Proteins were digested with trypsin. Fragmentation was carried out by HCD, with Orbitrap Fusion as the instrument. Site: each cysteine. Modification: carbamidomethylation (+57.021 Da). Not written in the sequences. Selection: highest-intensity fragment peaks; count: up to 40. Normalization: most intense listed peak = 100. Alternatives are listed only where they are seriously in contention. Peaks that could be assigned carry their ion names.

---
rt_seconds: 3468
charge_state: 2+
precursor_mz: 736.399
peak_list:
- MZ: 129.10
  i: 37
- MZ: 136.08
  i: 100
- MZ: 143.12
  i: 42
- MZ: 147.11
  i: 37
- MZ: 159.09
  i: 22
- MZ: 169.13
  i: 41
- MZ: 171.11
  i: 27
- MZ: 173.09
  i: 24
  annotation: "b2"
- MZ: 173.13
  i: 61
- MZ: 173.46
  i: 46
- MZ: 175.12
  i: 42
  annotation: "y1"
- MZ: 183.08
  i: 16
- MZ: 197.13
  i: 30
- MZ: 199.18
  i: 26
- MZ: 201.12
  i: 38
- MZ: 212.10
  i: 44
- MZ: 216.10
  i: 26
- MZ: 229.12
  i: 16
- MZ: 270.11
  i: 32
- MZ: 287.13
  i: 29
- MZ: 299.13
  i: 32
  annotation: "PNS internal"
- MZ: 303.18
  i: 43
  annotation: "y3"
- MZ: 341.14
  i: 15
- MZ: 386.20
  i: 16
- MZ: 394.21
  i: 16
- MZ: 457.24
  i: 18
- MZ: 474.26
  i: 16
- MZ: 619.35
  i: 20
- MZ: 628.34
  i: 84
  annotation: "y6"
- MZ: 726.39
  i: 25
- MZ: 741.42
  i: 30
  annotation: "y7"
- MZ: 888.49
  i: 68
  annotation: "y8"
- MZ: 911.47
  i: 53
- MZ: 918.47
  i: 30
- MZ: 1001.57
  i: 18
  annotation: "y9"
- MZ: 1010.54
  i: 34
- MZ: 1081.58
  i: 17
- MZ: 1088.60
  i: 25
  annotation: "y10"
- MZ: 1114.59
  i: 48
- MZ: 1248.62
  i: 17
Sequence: ATPNSLFIPLDGAR (0.99)
Mods: none
Formula: C66H106N18O20
Monoisotopic mass: 1470.7831 Da
Matched intensity: 27%
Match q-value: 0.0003
Measured neutral mass: 1470.783 Da